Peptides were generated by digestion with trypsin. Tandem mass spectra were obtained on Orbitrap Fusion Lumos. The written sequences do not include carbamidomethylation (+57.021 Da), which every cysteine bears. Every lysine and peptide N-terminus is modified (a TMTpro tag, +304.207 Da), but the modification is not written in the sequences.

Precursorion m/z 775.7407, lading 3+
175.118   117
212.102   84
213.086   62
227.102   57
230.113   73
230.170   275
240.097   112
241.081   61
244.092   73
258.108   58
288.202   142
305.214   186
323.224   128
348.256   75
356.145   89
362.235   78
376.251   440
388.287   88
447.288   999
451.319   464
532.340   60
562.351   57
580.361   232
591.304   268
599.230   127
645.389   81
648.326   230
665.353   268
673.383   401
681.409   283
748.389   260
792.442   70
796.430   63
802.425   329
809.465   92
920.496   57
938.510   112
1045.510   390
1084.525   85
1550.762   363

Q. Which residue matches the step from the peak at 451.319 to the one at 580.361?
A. Difference 129.042, in line with glutamate (E) (residue mass 129.043).

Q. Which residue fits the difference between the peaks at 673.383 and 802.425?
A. It works out to 129.042, which fits glutamate (E) (residue mass 129.043).

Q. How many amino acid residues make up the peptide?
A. 15 residues.

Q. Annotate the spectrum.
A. b2 = 447.288, y1 = 451.319, b1 = 376.251, b4 = 673.383, b7 = 1045.510, b5 = 802.425, y3 = 681.409, y2 = 580.361, tag ion = 305.214, int PEEQD = 599.230, int EQ-H2O = 240.097, y5 = 938.510, y4 = 809.465, int PEE = 356.145, int TQ-H2O = 212.102, a4 = 645.389, a1 = 348.256, int QD = 244.092, int TQ = 230.113, y4-NH3 = 792.442, int EQ = 258.108, y5-H2O = 920.496, int PE = 227.102, y2-H2O = 562.351

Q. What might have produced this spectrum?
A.
1. AAPEEQDLTQEQTEK: 99%

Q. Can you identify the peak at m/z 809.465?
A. m/z 809.465, ion y4, the last 4 residues (QTEK), charge 1+.

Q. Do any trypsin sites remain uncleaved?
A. There are none.

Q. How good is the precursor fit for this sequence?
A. The calculated value is m/z 775.7404, and the resulting error is +0.4 ppm.